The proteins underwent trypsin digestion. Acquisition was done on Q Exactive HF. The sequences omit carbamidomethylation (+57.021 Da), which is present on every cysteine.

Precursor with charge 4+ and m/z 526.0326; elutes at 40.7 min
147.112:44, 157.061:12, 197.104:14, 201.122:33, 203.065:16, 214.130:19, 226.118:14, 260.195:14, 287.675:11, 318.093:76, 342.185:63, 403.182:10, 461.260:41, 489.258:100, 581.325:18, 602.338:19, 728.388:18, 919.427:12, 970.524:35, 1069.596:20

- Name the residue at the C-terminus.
  Lysine, symbol K.

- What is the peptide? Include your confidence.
  GRQFLSDDIVNKFTGYLK
Chance of being right: 0.99

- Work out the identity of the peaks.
  147.112 = y1, 197.104 = b2-NH3, 201.122 = internal-LS, 203.065 = internal-SD, 214.130 = b2, 260.195 = y2, 318.093 = internal-SDD, 342.185 = b3, 461.260 = a4, 489.258 = b4, 581.325 = y5, 602.338 = b5, 728.388 = y6, 919.427 = b8, 970.524 = y8, 1069.596 = y9